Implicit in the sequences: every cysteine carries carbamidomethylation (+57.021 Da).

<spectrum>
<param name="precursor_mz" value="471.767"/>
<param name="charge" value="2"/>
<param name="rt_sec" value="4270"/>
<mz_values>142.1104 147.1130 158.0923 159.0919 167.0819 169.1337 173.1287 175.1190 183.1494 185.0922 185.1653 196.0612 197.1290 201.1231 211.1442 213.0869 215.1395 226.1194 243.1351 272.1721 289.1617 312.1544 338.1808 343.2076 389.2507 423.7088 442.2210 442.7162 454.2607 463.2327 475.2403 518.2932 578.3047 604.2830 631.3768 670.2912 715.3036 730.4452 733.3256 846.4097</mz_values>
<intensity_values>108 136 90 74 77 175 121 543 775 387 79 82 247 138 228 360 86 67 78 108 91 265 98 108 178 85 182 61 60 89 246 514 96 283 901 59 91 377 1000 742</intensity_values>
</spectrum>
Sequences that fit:
  DPVIETIR - 99%
Chemical formula: C41H71N11O14; Monoisotopic mass: 941.5182 Da; Matched intensity: 38%; Observed mass: 941.519 Da
Explained peaks: 158.0923 -> y1-NH3, 175.1190 -> y1, 185.0922 -> a2, 213.0869 -> b2, 312.1544 -> b3, 389.2507 -> y3, 518.2932 -> y4, 631.3768 -> y5, 730.4452 -> y6

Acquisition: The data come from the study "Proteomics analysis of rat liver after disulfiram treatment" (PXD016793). The sample under study is from Rattus norvegicus. Recorded for this sample: strain: Sprague-Dawley; material: liver; treatment: disulfiram; dose: 100 mg/kg body weight; medium: standard diet; time: 12 weeks. Proteolysis: trypsin. Peptides were fragmented with HCD and the spectra were recorded on Q Exactive.